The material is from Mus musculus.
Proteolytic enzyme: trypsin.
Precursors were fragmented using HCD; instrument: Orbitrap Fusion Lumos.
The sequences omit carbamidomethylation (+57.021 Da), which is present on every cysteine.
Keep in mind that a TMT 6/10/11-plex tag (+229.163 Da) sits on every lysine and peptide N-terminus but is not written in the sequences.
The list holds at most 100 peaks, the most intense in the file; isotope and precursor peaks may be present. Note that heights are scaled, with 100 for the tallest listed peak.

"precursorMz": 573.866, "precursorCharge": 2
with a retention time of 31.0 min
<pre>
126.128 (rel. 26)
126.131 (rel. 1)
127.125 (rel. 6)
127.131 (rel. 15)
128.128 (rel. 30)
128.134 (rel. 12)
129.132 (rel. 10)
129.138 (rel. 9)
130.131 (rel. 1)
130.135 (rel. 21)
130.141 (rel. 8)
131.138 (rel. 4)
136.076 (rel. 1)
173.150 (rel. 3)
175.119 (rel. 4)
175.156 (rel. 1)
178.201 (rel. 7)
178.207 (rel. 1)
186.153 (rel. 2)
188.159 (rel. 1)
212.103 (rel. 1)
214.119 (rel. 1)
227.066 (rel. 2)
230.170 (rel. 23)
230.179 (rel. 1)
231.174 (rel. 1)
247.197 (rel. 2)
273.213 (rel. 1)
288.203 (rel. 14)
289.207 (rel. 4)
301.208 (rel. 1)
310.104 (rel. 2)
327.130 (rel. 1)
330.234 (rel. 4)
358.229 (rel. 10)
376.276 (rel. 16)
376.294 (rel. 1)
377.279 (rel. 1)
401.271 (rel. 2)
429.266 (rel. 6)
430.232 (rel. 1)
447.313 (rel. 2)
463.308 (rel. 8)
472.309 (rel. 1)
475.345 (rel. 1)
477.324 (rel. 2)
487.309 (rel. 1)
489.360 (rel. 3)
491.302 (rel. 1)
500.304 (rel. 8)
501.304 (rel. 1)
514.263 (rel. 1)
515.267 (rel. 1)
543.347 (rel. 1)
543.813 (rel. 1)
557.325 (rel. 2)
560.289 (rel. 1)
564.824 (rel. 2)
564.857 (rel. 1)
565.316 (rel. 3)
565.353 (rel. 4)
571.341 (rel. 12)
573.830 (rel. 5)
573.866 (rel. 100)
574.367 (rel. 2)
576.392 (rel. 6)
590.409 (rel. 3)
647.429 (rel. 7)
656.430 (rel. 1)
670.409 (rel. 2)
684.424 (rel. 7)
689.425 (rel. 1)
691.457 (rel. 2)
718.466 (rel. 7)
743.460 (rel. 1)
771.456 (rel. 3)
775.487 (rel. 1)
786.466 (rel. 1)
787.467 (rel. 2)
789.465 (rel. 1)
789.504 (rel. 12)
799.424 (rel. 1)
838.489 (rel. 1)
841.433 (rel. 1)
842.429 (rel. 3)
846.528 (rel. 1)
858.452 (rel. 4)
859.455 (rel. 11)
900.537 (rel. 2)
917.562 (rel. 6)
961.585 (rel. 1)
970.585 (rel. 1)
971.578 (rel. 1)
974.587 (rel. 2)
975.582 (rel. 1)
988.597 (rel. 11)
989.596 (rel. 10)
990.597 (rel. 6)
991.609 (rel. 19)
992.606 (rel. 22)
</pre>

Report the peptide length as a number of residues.
Length: 7 residues.

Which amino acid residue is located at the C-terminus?
Lysine, K.

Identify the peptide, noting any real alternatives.
1) QAAALSK, probability 99%

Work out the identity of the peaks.
376.276 = y1 | 463.308 = y2 | 576.392 = y3 | 647.429 = y4 | 718.466 = y5 | 789.504 = y6 | 358.229 = b1 | 429.266 = b2 | 500.304 = b3 | 571.341 = b4 | 684.424 = b5 | 771.456 = b6 | 330.234 = a1 | 401.271 = a2 | 472.309 = a3 | 543.347 = a4 | 656.430 = a5 | 743.460 = a6 | 564.857 = precursor-H2O^2 | 565.353 = precursor-NH3^2 | 573.866 = precursor^2 | 214.119 = int AAA | 230.170 = whole tag | 126.128 = reporter | 126.131 = reporter | 127.125 = reporter | 127.131 = reporter | 128.128 = reporter | 128.134 = reporter | 129.132 = reporter | 129.138 = reporter | 130.131 = reporter | 130.135 = reporter | 130.141 = reporter | 131.138 = reporter | 231.174 = whole tag M+1 | 377.279 = y1 M+1 | 501.304 = b3 M+1 | 574.367 = precursor^2 M+1
Probable second peptide in the scan: AANAITK (2+, m/z 573.87): 477.324 = y2 | 557.325 = b4 | 590.409 = y3 | 670.409 = b5 | 775.487 = y5 | 846.528 = y6